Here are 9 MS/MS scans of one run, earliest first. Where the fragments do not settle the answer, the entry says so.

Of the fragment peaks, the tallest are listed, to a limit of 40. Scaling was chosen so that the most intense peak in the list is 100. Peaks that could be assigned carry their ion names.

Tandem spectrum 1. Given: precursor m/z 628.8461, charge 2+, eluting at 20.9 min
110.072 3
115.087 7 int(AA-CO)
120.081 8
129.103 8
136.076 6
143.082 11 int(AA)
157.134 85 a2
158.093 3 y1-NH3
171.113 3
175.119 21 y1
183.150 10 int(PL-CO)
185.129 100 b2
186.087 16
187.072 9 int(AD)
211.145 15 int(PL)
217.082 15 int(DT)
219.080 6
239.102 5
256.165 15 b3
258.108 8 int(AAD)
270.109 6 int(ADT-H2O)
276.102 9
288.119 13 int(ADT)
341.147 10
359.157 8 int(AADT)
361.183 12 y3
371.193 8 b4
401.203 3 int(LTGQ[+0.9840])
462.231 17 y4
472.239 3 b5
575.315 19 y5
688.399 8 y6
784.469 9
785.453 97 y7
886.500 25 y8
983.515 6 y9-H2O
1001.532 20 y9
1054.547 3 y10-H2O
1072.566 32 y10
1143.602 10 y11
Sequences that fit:
1) LAADTPLLTGQ[+0.9840]R (98%)
Cleavages seen: 10 of 11

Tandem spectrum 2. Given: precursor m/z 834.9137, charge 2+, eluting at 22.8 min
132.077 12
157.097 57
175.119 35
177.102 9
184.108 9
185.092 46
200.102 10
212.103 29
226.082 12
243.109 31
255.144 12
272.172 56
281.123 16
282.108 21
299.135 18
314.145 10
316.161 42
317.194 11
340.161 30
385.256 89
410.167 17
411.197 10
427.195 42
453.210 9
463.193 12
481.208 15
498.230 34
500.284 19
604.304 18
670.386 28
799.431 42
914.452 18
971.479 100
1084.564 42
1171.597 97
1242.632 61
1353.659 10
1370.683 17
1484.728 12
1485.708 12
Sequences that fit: none found

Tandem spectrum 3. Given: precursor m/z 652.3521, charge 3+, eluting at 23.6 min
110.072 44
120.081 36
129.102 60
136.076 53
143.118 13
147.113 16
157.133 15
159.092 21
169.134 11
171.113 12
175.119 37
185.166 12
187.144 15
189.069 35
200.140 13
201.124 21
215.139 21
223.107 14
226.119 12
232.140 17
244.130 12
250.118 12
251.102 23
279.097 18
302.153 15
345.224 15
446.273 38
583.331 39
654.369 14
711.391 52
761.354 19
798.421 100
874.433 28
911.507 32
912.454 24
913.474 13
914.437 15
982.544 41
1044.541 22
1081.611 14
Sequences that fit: no confident match

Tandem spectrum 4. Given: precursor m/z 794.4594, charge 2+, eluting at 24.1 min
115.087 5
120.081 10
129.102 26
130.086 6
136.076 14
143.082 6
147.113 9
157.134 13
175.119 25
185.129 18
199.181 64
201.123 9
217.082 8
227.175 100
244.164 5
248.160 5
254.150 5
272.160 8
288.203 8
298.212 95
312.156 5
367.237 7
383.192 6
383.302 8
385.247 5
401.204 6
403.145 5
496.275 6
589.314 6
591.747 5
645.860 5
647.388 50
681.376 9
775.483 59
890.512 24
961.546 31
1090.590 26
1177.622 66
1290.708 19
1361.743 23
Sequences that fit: unassigned

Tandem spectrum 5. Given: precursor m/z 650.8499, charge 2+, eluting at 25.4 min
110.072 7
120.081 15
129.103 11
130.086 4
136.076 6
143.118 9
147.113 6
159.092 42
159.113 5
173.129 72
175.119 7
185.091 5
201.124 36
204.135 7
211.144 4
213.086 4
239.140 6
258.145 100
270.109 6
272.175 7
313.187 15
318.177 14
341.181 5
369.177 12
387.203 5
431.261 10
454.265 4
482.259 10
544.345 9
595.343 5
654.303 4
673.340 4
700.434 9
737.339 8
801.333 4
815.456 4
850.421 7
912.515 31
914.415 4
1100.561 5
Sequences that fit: no confident match

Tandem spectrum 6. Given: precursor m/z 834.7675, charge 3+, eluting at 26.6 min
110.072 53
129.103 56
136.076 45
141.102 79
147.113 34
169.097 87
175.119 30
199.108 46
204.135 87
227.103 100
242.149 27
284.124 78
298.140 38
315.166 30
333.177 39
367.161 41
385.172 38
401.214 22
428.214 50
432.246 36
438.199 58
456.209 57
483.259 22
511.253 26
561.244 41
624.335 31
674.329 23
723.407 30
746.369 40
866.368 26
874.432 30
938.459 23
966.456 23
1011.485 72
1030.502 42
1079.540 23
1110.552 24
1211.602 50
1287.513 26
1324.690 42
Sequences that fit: unidentified

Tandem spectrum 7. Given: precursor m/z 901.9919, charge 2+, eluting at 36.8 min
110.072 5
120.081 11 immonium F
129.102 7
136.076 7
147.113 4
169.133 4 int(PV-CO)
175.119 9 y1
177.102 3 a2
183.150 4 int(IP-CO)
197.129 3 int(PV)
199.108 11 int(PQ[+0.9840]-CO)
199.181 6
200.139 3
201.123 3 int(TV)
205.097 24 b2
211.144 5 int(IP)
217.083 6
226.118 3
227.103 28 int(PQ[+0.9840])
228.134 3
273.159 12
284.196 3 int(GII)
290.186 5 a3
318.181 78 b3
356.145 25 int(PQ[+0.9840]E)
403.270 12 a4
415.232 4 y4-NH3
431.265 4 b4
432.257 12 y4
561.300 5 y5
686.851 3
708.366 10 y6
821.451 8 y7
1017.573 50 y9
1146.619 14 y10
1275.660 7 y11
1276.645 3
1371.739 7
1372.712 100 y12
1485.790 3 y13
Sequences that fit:
1) FGIIPQ[+0.9840]EPVLFEGTVR (99%)
Cleavages seen: 11 of 15

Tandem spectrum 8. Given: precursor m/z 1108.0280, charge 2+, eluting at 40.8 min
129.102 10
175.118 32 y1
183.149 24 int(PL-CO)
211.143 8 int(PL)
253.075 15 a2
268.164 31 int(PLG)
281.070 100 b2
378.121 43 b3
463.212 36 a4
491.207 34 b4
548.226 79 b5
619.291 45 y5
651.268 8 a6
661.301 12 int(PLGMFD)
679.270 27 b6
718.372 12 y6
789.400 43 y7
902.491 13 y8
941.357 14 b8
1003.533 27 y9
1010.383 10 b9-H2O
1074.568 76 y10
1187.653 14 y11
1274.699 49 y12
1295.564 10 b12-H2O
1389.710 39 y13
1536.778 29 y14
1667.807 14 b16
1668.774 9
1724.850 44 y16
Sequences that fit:
1) C[+39.9949]HPLGMFDSIATLAVAQNMR (75%)

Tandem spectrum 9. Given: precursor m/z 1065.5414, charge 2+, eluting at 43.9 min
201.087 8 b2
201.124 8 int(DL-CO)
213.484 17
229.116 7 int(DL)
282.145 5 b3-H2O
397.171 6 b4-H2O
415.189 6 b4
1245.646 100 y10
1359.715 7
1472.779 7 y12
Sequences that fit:
1) EAVDLENIPIEEVFENLR via the M+1 peak (60%)

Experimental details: Protein cleavage by trypsin. MS/MS acquired on Q Exactive.